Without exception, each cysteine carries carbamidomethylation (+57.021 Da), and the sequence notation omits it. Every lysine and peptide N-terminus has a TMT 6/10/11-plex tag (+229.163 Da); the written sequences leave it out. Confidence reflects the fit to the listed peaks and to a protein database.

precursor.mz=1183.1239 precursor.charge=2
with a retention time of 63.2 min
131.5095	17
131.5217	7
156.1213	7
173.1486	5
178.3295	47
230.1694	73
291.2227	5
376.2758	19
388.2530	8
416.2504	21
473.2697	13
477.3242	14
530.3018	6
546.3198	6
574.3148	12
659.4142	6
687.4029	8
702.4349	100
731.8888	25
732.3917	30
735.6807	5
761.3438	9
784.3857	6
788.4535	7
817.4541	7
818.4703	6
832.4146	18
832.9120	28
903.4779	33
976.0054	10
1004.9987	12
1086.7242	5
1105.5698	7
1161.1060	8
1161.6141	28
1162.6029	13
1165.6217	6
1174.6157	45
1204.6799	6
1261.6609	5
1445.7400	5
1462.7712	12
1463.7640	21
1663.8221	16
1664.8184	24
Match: WGTLTDCVVMRDPQTK
How sure: 99%
Formula: C97[13C]8H171N25[15N]2O30S2; Theoretical neutral mass: 2364.2336 Da; Precursor mass error: -0.1 ppm; Cleavages seen: 10 of 15; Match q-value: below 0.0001; Protein: Heterogeneous nuclear ribonucleoprotein A3 (HNRNPA3, P51991); Position in protein: 58-73; Taxon: Homo sapiens; Precursor neutral mass: 2364.233 Da; Order not fixed by the main ion series: C7-R11, P13-Q14
Fragment ions: y4 (702.43), intact tag (230.17), p-17^2+ (1174.62), b6 (903.48), y10^2+ 13C (732.39), b12^2+ 13C (832.91), y10^2+ (731.89), b12 13C (1664.82), b1 (416.25), y10 13C (1463.76), y1 (376.28), b12^2+ (832.41), b12 (1663.82), y2 (477.32), b2 (473.27), b3 (574.31), y10 (1462.77), a1 (388.25), b4 (687.40), y5 (817.45), b5 (788.45), a3 (546.32), y10-17 (1445.74)

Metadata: organism=Homo sapiens. Conditions of this sample: material: cultured cells. Enzyme: trypsin. Mass spectrometer Orbitrap Fusion Lumos, fragmentation HCD.